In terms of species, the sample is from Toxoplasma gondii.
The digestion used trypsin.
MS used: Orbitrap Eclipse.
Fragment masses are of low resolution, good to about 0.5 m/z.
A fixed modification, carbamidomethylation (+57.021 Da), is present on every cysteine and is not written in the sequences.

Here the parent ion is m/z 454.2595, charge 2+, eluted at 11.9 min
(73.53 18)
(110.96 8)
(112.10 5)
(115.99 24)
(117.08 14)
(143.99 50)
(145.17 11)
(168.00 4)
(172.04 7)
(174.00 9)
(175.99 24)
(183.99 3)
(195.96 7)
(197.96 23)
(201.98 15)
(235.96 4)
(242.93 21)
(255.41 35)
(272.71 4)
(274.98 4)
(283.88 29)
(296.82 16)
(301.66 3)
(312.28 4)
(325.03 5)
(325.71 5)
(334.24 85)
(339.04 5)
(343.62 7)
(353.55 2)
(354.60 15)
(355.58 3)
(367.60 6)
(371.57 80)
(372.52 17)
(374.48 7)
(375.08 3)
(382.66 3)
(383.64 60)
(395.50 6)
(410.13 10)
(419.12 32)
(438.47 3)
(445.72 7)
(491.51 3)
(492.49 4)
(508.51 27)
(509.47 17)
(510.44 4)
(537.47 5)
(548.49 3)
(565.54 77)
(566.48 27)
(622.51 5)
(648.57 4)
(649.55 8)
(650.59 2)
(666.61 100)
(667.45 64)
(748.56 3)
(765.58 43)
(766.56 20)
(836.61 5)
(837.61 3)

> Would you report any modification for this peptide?
No, none to report.

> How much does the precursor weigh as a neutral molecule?
(m/z − 1.00728) × 2 = 906.504 Da.

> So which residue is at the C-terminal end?
Arginine, i.e. R.

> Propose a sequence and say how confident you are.
AAVTGHPVR [confident]

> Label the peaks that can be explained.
{"y(6)": 666.61, "y(3)": 371.57, "y(5)": 565.54, "y(7)(2+)": 383.64, "y(7)": 765.58, "y(8)(2+)": 419.12, "y(5) M+1": 566.48, "y(4)": 508.51, "y(7) M+1": 766.56, "y(3) M+1": 372.52, "y(8)-H2O(2+)": 410.13, "y(6)-NH3": 649.55, "y(8)": 836.61, "b(6)": 537.47, "y(6)-H2O": 648.57, "y(4)-NH3": 491.51, "y(7)-NH3": 748.56, "y(5)-NH3": 548.49, "y(8) M+1": 837.61, "y(6)-NH3 M+1": 650.59}

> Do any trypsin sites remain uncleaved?
There are none.

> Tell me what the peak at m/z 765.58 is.
You are looking at y(7) at m/z 765.58, which corresponds to the last 7 residues (VTGHPVR), charge 1+.

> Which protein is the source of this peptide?
Dense granule protein 5 (GRA5, Q07828), residues 66 to 74.